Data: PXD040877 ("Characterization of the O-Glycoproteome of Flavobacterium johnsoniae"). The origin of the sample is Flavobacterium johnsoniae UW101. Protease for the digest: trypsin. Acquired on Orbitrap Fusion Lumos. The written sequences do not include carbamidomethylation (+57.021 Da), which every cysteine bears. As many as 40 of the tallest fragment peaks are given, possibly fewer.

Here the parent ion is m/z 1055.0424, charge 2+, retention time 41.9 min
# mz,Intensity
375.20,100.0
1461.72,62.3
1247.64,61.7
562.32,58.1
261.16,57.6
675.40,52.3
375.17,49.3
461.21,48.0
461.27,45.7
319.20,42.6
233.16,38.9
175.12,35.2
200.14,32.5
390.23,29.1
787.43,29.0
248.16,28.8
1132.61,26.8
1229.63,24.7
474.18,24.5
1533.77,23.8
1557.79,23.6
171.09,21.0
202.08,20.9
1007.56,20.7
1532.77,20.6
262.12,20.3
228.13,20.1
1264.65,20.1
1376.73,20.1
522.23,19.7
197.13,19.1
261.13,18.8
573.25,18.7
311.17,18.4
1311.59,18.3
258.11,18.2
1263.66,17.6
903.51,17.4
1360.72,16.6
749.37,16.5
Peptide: IFNLM(ox)NIDTQEVLTAAATK - very high, 99%
Theoretical neutral mass: 2108.0824 Da | Precursor error: -5.7 ppm | Matched intensity: 65% | Bonds covered: 12 of 18 | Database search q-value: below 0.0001 | Organism: Flavobacterium johnsoniae | Measured neutral mass: 2108.070 Da | Order taken from the database: I1-F2, L4-N6, T9-Q10, E11-V12, T18-K19
Ion assignments:
ion	m/z
internal-NL-CO	200.14
internal-NL	228.13
a2	233.16
y2	248.16
internal-QE	258.11
internal-LM(ox)	261.13
b2	261.16
internal-FN	262.12
y3	319.20
internal-NLM(ox)	375.17
b3	375.20
y4	390.23
y5	461.27
internal-DTQE	474.18
internal-FNLM(ox)	522.23
y6	562.32
y7	675.40
b6	749.37
y9	903.51
y11	1132.61
y12-H2O	1229.63
y12	1247.64
y13	1360.72